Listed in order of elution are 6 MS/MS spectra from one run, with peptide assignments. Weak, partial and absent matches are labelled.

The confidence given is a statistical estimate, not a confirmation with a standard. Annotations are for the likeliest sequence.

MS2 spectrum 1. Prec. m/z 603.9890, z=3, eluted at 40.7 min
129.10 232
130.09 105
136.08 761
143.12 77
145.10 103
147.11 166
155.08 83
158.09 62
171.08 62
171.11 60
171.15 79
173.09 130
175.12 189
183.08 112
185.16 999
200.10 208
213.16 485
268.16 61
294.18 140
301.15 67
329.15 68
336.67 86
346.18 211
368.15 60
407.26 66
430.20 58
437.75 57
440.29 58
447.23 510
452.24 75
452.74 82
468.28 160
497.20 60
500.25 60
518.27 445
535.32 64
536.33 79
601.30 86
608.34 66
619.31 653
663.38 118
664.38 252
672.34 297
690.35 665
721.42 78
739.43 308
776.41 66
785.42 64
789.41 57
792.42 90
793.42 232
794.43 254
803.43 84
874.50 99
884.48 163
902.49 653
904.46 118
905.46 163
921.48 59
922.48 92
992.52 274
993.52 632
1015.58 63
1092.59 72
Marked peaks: {"175.12": "y1 +R", "346.18": "y3 +GN", "447.23": "y4 +T", "619.31": "y6 +TA", "690.35": "y7 +A", "803.43": "y8 +I", "171.11": "b1 +[Carbamidomethyl]-I", "518.27": "b4 +SM[Oxidation]L", "158.09": "y1-17", "430.20": "y4-17", "601.30": "y6-18", "301.15": "y6-18^2+", "672.34": "y7-18", "336.67": "y7-18^2+", "785.42": "y8-18", "500.25": "b4-18", "143.12": "a1", "136.08": "Imm-Y"}
Candidate: [Carbamidomethyl]-ISM[Oxidation]LAVVGYIATATGNR
Certainty: 0.80
Could also be: none close
Precursor neutral mass: 1808.945 Da

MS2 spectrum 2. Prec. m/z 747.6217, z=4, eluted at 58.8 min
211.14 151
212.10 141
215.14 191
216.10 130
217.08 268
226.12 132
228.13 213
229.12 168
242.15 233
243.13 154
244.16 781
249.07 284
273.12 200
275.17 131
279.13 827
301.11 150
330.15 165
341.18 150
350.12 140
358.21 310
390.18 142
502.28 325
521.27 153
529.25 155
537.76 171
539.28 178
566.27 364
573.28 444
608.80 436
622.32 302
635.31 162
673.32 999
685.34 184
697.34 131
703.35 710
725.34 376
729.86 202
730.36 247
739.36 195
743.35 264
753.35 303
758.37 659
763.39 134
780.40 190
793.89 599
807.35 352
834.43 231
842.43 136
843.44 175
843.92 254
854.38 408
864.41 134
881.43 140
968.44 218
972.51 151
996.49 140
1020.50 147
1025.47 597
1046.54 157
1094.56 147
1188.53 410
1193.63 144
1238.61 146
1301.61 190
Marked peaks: {"244.16": "y2 +PK", "358.21": "y3 +N", "521.27": "y4 +Y", "622.32": "y5 +T", "753.35": "y6 +M", "968.44": "y8 +SQ", "1025.47": "y9 +G", "1188.53": "y10 +Y", "1301.61": "y11 +L", "807.35": "b8", "537.76": "b11^2+ +PLG", "573.28": "b12^2+ +A", "608.80": "b13^2+ +A", "673.32": "b14^2+ +E", "729.86": "b15^2+ +I", "758.37": "b16^2+ +G", "793.89": "b17^2+ +A", "341.18": "y3-17", "211.14": "int. LP", "212.10": "int. NP", "215.14": "int. EI-28", "216.10": "int. SQ", "228.13": "int. GAV", "242.15": "int. LGA", "243.13": "int. EI", "273.12": "int. GSQ", "539.28": "int. PLGAAE", "730.36": "b15^2+ isotope"}
Candidate: AHSGHM[Oxidation]GLPLGAAEIGAVLYGSQMTYNPK picked at isotope +1
Certainty: 0.65
Could also be: AHSGH[Oxidation]MGLPLGAAEIGAVLYGSQMTYNPK picked at isotope +1 (confidence 0.15); AH[Oxidation]SGHMGLPLGAAEIGAVLYGSQMTYNPK picked at isotope +1 (confidence 0.15)
Same sequence; the site is what is uncertain.
Precursor neutral mass: 2986.458 Da (M+1 peak)

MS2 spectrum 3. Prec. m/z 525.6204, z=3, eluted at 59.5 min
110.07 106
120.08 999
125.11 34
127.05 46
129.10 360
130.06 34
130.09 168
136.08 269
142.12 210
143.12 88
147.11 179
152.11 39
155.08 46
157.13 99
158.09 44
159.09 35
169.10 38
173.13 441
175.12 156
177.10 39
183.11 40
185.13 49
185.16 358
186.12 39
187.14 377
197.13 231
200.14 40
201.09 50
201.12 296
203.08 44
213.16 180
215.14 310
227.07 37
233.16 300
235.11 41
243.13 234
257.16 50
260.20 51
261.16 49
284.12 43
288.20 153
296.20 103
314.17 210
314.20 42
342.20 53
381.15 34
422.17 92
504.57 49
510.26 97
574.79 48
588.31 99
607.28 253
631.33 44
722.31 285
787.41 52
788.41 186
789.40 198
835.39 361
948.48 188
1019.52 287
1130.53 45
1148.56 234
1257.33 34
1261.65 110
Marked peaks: {"147.11": "y1 +K", "422.17": "y3 +C[Carbamidomethyl]D", "607.28": "y4 +K[Carbamidomethyl]", "722.31": "y5 +D", "835.39": "y6 +L", "948.48": "y7 +L", "1019.52": "y8 +A", "510.26": "y8^2+", "1148.56": "y9 +E", "574.79": "y9^2+", "1261.65": "y10 +L", "631.33": "y10^2+", "215.14": "b2 +IT", "314.20": "b3 +V", "129.10": "y1-18", "130.09": "y1-17", "1130.53": "y9-18", "197.13": "b2-18", "296.20": "b3-18", "187.14": "a2", "314.17": "int. LEA", "342.20": "int. VLE"}
Candidate: ITVLEALLDK[Carbamidomethyl]C[Carbamidomethyl]DK
Certainty: 0.65
Could also be: ITVLEALLDKC[Carbamidomethyl]D[Carbamidomethyl]K (confidence 0.05)
Same sequence; the site is what is uncertain.
Precursor neutral mass: 1573.839 Da

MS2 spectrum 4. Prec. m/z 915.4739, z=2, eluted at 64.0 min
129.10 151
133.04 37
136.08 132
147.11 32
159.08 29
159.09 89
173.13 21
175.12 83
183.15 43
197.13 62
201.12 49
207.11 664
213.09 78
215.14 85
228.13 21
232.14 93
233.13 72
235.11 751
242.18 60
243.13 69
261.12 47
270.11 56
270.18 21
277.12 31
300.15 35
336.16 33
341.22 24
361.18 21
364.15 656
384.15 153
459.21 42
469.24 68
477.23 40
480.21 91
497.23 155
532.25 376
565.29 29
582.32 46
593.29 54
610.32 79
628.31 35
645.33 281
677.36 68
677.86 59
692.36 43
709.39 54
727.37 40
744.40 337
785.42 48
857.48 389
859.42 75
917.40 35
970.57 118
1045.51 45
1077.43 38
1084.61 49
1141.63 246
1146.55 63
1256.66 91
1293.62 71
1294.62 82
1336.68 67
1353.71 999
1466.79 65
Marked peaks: {"175.12": "y1 +R", "361.18": "y2 +E[Carbamidomethyl]", "532.25": "y4 +GN", "645.33": "y5 +I", "744.40": "y6 +V", "857.48": "y7 +I", "970.57": "y8 +I", "1084.61": "y9 +N", "1141.63": "y10 +G", "1256.66": "y11 +D", "1353.71": "y12 +P", "677.36": "y12^2+", "1466.79": "y13 +L", "235.11": "b2 +SF", "364.15": "b3 +E", "477.23": "b4 +L", "628.31": "y5-17", "727.37": "y6-17", "1336.68": "y12-17", "207.11": "a2", "336.16": "a3", "213.09": "int. PD", "215.14": "int. EL-28", "228.13": "int. NI", "243.13": "int. EL", "270.11": "int. PDG", "270.18": "int. VIG", "277.12": "int. FE", "341.22": "int. NII", "384.15": "int. PDGN", "497.23": "int. PDGNI", "610.32": "int. PDGNII"}
Candidate: SFELPDGNIIVIGNE[Carbamidomethyl]R
Certainty: 0.75
Could also be: none close
Precursor neutral mass: 1828.933 Da

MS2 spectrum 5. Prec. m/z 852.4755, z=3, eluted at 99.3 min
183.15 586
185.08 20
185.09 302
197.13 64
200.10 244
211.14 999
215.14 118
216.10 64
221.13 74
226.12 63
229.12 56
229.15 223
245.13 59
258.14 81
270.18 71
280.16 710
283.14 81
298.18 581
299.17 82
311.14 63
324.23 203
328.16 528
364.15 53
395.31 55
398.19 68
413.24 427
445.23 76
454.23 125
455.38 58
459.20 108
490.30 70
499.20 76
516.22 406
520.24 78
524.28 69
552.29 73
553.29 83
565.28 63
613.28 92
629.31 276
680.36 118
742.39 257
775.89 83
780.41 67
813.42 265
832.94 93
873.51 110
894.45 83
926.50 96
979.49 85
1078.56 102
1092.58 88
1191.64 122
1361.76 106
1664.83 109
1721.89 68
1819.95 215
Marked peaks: {"229.15": "y2 +LP", "413.24": "y4 +PS", "200.10": "b2 +[Carbamidomethyl]-AA", "328.16": "b3 +Q", "459.20": "b4 +M", "516.22": "b5 +G", "629.31": "b6 +I", "742.39": "b7 +L", "813.42": "b8 +A", "926.50": "b9 +L", "775.89": "b14^2+", "1819.95": "b17 +LGV", "211.14": "y2-18", "298.18": "y3-18", "311.14": "b3-17", "499.20": "b5-17", "185.09": "int. PS", "197.13": "int. VP", "245.13": "int. LM", "270.18": "int. LGV", "324.23": "int. PII"}
Candidate: [Carbamidomethyl]-AAQMGILALMVHEQLGVPIIPSLP
Certainty: 0.75
Could also be: none close
Precursor neutral mass: 2554.405 Da

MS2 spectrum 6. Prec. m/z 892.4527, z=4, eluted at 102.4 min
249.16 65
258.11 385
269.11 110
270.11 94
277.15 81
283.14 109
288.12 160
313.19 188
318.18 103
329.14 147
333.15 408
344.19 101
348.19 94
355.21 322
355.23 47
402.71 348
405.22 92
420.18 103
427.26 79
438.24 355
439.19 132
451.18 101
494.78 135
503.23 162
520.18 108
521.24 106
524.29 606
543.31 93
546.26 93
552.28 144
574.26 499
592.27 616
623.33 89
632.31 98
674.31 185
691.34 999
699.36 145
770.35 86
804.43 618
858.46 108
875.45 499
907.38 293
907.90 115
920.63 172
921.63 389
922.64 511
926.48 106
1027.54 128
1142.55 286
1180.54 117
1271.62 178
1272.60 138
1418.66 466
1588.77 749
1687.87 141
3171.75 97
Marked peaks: {"355.21": "y3 +HAK", "699.36": "y6 +C[Carbamidomethyl]AI", "926.48": "y8 +NL", "1027.54": "y9 +T", "1142.55": "y10 +D", "1271.62": "y11 +E", "1418.66": "y12 +F", "1588.77": "y14 +GL", "1687.87": "y15 +V", "333.15": "b2 +[Carbamidomethyl]-FQ", "420.18": "b3 +S", "521.24": "b4 +T", "592.27": "b5 +A", "691.34": "b6 +V", "804.43": "b7 +L", "875.45": "b8 +A", "503.23": "b4-18", "574.26": "b5-18", "674.31": "b6-17", "249.16": "int. YL-28", "258.11": "int. QE", "270.11": "int. EAS-18", "277.15": "int. YL", "288.12": "int. EAS", "313.19": "int. ALQ", "318.18": "int. GLF", "329.14": "int. QEA", "348.19": "int. AYL", "451.18": "int. SEAY"}
Candidate: [Carbamidomethyl]-FQSTAVLALQEASEAYLVGLFEDTNLC[Carbamidomethyl]AIHAK
Certainty: 0.75
Could also be: none close
Precursor neutral mass: 3565.782 Da

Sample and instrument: Organism: Phaeodactylum tricornutum. The study follows the in vivo localisation of fluorescently tagged iron starvation induced proteins in the diatom Phaeodactylum tricornutum under different iron sources and iron status. A global proteomic analysis compared iron-deficient cells with iron-deficient cells exposed to the siderophore-analogue gallium-desferrichrome (Ga(III)-DFCH) to identify cellular responses to siderophores. Protein cleavage by trypsin. Instrument: Q Exactive Plus.